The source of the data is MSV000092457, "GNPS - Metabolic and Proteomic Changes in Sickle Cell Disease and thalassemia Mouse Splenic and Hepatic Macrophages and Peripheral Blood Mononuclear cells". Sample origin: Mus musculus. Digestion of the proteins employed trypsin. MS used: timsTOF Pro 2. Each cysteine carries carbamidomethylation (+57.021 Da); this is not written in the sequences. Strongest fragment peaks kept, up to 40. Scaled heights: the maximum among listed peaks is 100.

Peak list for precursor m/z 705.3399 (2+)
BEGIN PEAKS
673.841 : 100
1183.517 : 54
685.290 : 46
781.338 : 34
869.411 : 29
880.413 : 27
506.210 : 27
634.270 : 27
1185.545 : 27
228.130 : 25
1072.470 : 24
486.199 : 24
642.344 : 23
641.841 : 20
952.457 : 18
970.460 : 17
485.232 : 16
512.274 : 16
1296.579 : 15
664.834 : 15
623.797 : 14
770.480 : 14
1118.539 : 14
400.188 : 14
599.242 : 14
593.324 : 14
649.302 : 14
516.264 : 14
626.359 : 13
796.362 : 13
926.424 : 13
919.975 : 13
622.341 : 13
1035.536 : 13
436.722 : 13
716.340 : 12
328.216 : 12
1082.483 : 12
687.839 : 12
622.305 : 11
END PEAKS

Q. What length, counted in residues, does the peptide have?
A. Length: 12 residues.

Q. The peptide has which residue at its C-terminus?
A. Residue: arginine (R).

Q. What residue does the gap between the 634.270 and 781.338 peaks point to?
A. Delta = 147.068; match: phenylalanine (F) (residue mass 147.068).

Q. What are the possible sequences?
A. ILTSDVFQGCNR 99%

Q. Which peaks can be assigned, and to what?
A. 506.210 is y4; 634.270 is y5; 781.338 is y6; 880.413 is y7; 1082.483 is y9; 1183.517 is y10; 1296.579 is y11; 512.274 is b5-H2O

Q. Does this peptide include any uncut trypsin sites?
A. None.

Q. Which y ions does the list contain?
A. y4, y5, y6, y7, y9, y10 and y11.